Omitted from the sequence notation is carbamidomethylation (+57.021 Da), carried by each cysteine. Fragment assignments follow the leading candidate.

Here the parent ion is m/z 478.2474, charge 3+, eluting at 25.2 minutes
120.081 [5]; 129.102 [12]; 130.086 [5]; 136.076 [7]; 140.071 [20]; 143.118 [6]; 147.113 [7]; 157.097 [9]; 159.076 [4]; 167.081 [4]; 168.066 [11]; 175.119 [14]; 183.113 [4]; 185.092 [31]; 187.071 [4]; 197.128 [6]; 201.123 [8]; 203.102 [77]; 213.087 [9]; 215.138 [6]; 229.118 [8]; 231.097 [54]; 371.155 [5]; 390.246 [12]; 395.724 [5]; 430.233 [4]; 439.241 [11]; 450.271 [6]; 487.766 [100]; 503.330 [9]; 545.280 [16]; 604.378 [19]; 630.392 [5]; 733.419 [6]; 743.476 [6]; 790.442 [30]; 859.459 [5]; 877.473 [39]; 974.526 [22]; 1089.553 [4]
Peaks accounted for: 175.119 (y1 +R), 390.246 (y3 +SK), 503.330 (y4 +L), 604.378 (y5 +T), 733.419 (y6 +E), 790.442 (y7 +G), 395.724 (y7 2+), 877.473 (y8 +S), 439.241 (y8 2+), 974.526 (y9 +P), 487.766 (y9 2+), 1089.553 (y10 +D), 545.280 (y10 2+), 231.097 (b2 +TE), 859.459 (y8-H2O), 430.233 (y8-H2O 2+), 213.087 (b2-H2O), 203.102 (a2), 157.097 (int(PS-CO)), 159.076 (int(GE-CO)), 167.081 (int(PS-H2O)), 183.113 (int(LS-H2O)), 185.092 (int(PS)), 187.071 (int(GE)), 197.128 (int(TL-H2O)), 201.123 (int(LS)), 215.138 (int(TL)), 229.118 (int(ID)), 371.155 (int(PSGE))
Best match: TEIDPSGETLSKR (0.99)
Formula: C59H101N17O24
Calculated monoisotopic mass: 1431.7205 Da
Mass error: -0.1 ppm
Matched intensity: 85%
Backbone bonds with an ion: 10 of 12
Order not shown by the fragments: T1-E2, S11-K12

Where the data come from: Recorded for this sample: organism: Metallosphaera javensis; material: whole cells; treatment: none (host monoculture). Protease for the digest: trypsin. Spectra from Orbitrap Exploris 480, fragmentation method HCD.